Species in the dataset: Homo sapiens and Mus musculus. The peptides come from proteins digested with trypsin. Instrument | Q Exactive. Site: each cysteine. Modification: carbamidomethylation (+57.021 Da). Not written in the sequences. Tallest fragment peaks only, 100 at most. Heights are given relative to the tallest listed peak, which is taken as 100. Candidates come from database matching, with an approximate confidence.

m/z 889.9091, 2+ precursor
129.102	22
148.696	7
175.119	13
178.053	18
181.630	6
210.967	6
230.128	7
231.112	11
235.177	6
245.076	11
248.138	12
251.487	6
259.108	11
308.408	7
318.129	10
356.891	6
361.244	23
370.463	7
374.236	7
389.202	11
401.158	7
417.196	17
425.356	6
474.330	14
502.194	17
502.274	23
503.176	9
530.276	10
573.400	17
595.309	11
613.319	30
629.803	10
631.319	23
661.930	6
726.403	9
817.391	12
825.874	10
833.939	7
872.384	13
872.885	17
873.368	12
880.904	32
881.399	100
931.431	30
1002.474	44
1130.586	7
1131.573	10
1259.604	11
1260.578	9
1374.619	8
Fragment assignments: y1+ +R 175.12; y4+ +AQQ 502.27; y5+ +E 631.32; y6+ +W 817.39; y7+ +N 931.43; y8+ +A 1002.47; y9+ +K 1130.59; y10+ +E 1259.60; y11+ +D 1374.62; y13++ +FE 825.87; b2-NH3+ 259.11; b4-H2O+ 502.19; b4-NH3+ 503.18; a2+ 248.14; prec-H2O++ 880.90; prec-NH3++ 881.40; internal ED 245.08
First choice: QFEDEKANWEAQQR, almost certain
Species: Homo sapiens
Measured neutral mass: 1777.804 Da